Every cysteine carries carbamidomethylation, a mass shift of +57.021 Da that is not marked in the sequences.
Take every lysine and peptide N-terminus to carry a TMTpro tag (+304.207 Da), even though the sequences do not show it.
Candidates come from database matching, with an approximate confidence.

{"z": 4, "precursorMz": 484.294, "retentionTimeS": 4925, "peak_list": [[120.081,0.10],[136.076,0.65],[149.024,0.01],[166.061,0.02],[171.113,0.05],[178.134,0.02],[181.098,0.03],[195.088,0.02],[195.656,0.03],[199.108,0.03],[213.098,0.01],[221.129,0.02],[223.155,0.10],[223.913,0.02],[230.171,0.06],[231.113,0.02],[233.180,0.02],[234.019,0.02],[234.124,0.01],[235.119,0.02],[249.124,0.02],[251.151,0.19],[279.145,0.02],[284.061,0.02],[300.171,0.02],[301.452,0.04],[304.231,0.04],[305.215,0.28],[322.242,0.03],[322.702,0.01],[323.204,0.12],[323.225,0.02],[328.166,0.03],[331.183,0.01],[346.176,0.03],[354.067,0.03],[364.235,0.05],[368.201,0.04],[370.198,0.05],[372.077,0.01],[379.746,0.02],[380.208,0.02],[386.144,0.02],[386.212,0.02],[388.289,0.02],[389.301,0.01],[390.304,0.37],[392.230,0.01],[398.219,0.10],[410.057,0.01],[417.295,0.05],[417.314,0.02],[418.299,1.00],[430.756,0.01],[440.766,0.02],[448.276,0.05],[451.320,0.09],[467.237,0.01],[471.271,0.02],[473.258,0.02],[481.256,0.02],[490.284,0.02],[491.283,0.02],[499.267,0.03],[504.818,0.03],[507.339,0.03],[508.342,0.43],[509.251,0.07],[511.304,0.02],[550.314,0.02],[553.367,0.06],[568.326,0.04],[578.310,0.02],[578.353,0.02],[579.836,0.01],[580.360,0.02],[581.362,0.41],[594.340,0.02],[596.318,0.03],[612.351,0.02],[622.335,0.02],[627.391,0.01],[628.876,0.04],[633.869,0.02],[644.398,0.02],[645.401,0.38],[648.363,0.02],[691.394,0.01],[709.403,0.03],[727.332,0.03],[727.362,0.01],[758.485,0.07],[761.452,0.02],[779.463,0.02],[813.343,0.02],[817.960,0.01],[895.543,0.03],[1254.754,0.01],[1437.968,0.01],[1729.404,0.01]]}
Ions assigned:
- 120.081: imm. F
- 136.076: imm. Y
- 171.113: int(PT-CO)
- 181.098: int(PT-H2O)
- 195.088: int(HG)
- 199.108: int(PT)
- 221.129: int(TF-CO)
- 223.155: int(LH-CO)
- 231.113: int(TF-H2O)
- 249.124: int(TF)
- 251.151: int(LH)
- 305.215: cleaved tag
- 323.204: y3^2
- 328.166: int(PTF-H2O)
- 346.176: int(PTF)
- 364.235: int(LHL)
- 379.746: y4^2
- 390.304: a1
- 398.219: int(FLH)
- 418.299: b1
- 448.276: y5^2
- 451.320: y1
- 499.267: int(TFLH)
- 504.818: y6^2
- 508.342: y2
- 511.304: int(FLHL)
- 553.367: a2
- 578.353: y7^2
- 579.836: b7-H2O^2
- 581.362: b2
- 596.318: int(PTFLH)
- 627.391: y3-H2O
- 628.876: y8^2
- 645.401: y3
- 709.403: int(PTFLHL)
- 758.485: y4
- 761.452: b4-H2O
- 779.463: b4
- 895.543: y5
Putative peptide: IYPTFLHLHGK
Confidence in the match: near certain
Mods: only the fixed ones
Elemental formula: C81[13C]14H146N18[15N]4O20
Calculated monoisotopic mass: 1933.1435 Da
Explained intensity: 79%
Bonds covered: 10 of 10
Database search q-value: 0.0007
From protein: FACT complex subunit SSRP1 (Ssrp1, Q08943)
Protein's organism: Mus musculus
Neutral mass: 1933.147 Da

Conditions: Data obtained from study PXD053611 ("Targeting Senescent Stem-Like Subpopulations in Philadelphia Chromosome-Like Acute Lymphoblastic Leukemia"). The sample originates from Mus musculus. The sample: run type: fraction series; material: leukemia cells from xenograft; health: CRLF2-rearranged Ph-like B-cell acute lymphoblastic leukemia; treatment: ruxolitinib in vivo; extract: TiO2 phosphopeptide enrichment; mixed channels: ruxolitinib 0, 3, 7, 28, 56 days in two xenograft models; fraction: 5. Protein digestion was performed with trypsin. Instrument used: Q Exactive HF. Fragmentation used: HCD.